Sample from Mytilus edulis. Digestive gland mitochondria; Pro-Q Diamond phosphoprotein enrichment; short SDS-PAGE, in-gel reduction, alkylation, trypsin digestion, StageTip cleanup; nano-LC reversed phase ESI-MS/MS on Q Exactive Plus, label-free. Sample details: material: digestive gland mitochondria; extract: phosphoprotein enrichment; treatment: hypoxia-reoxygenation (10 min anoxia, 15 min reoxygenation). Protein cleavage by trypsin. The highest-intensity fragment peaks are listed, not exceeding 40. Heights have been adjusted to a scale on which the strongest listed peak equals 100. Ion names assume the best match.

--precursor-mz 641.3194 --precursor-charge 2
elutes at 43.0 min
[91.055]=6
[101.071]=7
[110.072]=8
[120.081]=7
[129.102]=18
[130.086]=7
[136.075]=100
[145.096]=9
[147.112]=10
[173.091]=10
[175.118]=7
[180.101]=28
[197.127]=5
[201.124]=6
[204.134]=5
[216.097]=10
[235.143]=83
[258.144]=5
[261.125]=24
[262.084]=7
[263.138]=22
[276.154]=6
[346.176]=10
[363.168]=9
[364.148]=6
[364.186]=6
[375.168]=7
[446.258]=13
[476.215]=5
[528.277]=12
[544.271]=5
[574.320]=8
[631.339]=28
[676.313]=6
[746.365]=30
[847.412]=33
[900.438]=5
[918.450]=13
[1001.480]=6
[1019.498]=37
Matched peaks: 147.112: y1; 276.154: y2; 446.258: y4; 574.320: y6; 631.339: y7; 746.365: y8; 847.412: y9; 918.450: y10; 1019.498: y11; 263.138: b2; 364.186: b3; 129.102: y1-H2O; 130.086: y1-NH3; 258.144: y2-H2O; 900.438: y10-H2O; 1001.480: y11-H2O; 346.176: b3-H2O; 235.143: a2; 145.096: internal-TA-CO; 173.091: internal-TA; 201.124: internal-VT; 136.075: imm. Y
Top candidate: YVTATN[Deamidated]GGAGIEK
Confidence: secure
PTMs: deamidation on N6; Precursor error: -0.5 ppm; Bonds covered: 9 of 12; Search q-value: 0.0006; Source protein: SWAP70 (MEDL_50662, A0A8S3U3N0); Protein's organism: Mytilus edulis; Order not fixed by the main ion series: Y1-V2, G8-A9, G10-I11